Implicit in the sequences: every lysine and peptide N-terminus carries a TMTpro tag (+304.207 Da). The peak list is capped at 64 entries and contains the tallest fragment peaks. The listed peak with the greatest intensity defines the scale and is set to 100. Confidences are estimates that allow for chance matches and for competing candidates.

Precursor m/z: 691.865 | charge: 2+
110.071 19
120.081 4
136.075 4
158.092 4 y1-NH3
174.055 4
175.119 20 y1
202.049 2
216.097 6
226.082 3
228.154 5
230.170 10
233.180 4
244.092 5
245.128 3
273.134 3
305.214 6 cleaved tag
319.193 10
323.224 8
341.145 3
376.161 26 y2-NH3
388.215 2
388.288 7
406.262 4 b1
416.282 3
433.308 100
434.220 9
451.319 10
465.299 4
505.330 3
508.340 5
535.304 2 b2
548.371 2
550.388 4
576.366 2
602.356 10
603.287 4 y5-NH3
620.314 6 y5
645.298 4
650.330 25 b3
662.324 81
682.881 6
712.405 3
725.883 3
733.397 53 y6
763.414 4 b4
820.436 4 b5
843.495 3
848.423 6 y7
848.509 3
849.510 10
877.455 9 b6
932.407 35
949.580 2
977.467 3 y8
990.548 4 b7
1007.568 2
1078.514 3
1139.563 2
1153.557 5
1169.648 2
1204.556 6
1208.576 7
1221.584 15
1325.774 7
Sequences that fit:
#1 TEDIGGLW[Dioxidation]R, 90%
Modified residues: dioxidation on W8
Chemical formula: C54[13C]7H96N14[15N]2O20
Intensity explained: 28%
From protein: Dimethylaniline monooxygenase [N-oxide-forming] 2 (Fmo2, Q8K2I3)
Neutral mass: 1381.715 Da
Residues the ladder does not order: none

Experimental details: Sample organism: Mus musculus. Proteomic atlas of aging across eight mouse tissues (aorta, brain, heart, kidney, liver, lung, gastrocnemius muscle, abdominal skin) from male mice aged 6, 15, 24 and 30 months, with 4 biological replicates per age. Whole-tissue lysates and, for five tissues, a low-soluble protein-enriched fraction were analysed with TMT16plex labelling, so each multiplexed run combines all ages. Experimental condition: strain: C57BL/6J; genotype: wild type; mixed in run: ages 6, 15, 24 and 30 months. Digested with trypsin. Which instrument? Orbitrap Fusion Lumos.